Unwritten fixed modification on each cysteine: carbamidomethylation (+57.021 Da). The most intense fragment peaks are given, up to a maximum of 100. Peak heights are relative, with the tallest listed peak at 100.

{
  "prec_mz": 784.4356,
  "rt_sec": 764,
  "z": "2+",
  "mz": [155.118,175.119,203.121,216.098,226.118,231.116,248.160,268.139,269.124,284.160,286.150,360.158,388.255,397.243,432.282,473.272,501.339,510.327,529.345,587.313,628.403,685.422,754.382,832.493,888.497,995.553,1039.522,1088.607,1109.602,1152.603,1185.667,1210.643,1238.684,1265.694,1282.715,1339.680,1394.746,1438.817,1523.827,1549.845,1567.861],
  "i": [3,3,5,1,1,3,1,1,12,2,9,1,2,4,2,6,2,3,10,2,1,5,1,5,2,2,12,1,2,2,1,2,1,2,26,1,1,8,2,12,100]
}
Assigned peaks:
* 175.119 = y1
* 529.345 = y4
* 888.497 = y7
* 1088.607 = y9
* 1185.667 = y10
* 1282.715 = y11
* 1438.817 = y12
* 286.150 = b2
* 1039.522 = b9
* 1152.603 = b10
* 1265.694 = b11
* 268.139 = b2-H2O
* 269.124 = b2-NH3
* 1567.861 = p
* 360.158 = internal IMD
Interpretation: ERPPTVIMDLIQR
Confidence in the match: 0.99
Alternative assignments: none
PTMs: none
Chemical formula: C68H118N20O20S
Monoisotopic mass: 1566.8552 Da
Precursor error: +0.9 ppm
Backbone bonds with an ion: 9 of 12
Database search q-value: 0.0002

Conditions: Digestion protease: trypsin. Spectra were acquired on Orbitrap Fusion Lumos.